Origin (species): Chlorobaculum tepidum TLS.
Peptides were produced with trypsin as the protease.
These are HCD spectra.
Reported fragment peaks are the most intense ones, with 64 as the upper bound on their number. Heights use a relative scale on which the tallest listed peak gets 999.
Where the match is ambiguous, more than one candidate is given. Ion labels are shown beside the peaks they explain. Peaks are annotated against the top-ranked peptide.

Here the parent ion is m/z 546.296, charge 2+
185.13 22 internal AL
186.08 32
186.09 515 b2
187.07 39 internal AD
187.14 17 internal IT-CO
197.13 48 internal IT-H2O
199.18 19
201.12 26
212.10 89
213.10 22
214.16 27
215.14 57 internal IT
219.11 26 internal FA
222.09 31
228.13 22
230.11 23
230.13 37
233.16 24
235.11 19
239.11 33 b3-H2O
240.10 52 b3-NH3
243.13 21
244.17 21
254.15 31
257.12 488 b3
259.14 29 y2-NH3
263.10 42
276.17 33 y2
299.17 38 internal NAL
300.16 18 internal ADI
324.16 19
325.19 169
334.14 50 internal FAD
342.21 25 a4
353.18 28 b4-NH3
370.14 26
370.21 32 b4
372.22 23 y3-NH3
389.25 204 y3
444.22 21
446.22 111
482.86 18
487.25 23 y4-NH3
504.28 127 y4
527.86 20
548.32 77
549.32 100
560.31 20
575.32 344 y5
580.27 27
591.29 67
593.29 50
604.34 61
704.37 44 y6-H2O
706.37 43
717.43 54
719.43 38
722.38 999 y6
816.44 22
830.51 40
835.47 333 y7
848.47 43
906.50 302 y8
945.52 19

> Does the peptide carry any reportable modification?
No modification to report.

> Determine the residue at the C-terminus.
Arginine (R)

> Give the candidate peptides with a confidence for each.
ANALFADITR
Confidence in the match: 0.99

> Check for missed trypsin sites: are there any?
No, none.

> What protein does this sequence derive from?
Membrane protein, putative (CT0740, Q8KEE9), residues 139 to 148.

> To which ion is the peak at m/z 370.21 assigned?
It is b4 at m/z 370.21: the first 4 residues (ANAL), charge 1+.